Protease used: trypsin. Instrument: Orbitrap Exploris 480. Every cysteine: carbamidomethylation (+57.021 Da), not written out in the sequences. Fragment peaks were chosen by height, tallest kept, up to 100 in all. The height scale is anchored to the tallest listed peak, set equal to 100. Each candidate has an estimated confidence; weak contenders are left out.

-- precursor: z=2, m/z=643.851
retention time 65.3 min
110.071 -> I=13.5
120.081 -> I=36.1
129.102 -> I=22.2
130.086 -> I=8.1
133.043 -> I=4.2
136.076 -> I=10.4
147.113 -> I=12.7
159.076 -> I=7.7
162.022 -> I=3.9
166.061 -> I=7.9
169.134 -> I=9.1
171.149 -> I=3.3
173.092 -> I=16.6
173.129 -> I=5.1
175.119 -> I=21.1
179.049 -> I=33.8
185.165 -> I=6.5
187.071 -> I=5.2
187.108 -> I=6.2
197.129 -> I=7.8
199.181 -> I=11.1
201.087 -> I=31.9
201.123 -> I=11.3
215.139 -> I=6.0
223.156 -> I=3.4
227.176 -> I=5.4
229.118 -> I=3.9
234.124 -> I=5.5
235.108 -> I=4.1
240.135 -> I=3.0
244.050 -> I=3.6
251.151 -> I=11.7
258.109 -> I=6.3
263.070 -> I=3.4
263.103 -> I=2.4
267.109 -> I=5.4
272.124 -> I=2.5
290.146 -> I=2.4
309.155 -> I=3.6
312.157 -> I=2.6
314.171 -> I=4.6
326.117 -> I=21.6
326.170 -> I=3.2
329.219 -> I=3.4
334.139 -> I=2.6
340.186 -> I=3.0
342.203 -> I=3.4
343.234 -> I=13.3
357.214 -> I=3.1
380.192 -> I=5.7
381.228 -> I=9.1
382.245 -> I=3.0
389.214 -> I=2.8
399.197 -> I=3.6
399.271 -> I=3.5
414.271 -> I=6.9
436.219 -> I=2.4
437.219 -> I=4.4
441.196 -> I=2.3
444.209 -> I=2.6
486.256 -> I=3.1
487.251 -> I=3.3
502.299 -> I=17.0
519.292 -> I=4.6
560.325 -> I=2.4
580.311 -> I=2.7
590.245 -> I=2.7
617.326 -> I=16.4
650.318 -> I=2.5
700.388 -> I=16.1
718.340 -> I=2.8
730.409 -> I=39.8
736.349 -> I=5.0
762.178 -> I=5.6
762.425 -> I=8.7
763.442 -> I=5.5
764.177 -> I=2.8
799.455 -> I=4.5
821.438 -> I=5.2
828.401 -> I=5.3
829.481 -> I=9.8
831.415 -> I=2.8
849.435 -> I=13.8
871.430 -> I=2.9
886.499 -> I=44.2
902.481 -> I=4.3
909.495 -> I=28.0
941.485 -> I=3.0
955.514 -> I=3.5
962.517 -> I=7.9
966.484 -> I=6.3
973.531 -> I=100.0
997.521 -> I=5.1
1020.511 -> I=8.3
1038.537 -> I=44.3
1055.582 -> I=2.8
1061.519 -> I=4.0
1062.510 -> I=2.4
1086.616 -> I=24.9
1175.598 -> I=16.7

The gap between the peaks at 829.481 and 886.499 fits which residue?
The match is glycine (G): gap 57.018, residue mass 57.021.

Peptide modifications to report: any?
No.

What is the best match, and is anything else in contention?
  AEISGVIDLVDR	secure, 99%

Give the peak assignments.
175.119 [y1], 290.146 [y2], 389.214 [y3], 502.299 [y4], 617.326 [y5], 730.409 [y6], 829.481 [y7], 886.499 [y8], 973.531 [y9], 1086.616 [y10], 201.087 [b2], 314.171 [b3], 955.514 [y9-H2O], 173.092 [a2], 342.203 [int(IDL)], 357.214 [int(ISGV)]

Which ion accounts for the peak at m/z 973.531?
m/z 973.531 is assigned as y9, that is, the last 9 residues (SGVIDLVDR), charge 1+.